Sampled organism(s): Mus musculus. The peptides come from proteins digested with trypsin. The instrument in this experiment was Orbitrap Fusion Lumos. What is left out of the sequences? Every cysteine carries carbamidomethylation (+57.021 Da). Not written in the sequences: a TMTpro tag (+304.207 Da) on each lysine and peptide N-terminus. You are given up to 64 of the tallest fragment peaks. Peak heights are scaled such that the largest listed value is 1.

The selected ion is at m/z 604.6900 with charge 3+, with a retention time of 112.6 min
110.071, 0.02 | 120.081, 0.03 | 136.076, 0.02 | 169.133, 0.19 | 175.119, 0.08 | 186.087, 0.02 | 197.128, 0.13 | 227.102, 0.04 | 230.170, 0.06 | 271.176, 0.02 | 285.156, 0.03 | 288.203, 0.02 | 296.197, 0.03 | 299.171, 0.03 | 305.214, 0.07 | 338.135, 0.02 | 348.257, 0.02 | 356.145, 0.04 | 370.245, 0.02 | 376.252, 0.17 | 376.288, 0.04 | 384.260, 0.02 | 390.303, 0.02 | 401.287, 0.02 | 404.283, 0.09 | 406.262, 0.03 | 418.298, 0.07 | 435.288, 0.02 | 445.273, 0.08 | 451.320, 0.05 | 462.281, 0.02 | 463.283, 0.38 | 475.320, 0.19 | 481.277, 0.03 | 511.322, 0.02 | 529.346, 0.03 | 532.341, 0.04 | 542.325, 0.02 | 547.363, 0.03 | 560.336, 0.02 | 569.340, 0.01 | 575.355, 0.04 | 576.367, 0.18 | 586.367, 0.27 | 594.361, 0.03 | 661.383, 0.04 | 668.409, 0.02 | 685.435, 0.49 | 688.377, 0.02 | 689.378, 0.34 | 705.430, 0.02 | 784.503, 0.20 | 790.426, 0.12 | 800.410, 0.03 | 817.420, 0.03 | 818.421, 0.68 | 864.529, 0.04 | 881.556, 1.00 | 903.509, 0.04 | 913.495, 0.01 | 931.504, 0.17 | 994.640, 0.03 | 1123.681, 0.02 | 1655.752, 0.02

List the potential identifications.
ASPEELPVVGQLLR
Match probability: 0.99
Alternatives: nothing close

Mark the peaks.
mz,ion
169.133,internal-PV-CO
175.119,y1
186.087,internal-GQ
197.128,internal-PV
227.102,internal-PE
271.176,y2-NH3
285.156,internal-VGQ
288.203,y2
296.197,internal-PVV
299.171,internal-GQL
305.214,intact tag
338.135,internal-PEE-H2O
348.257,a1
356.145,internal-PEE
376.252,b1
384.260,y3-NH3
401.287,y3
435.288,a2
445.273,b2-H2O
463.283,b2
481.277,internal-PVVGQ
529.346,y4
532.341,a3
542.325,b3-H2O
560.336,b3
569.340,y5-NH3
586.367,y5
594.361,internal-PVVGQL
661.383,a4
668.409,y6-NH3
685.435,y6
689.378,b4
784.503,y7
790.426,a5
800.410,b5-H2O
818.421,b5
864.529,y8-NH3
881.556,y8
903.509,a6
913.495,b6-H2O
931.504,b6
994.640,y9
1123.681,y10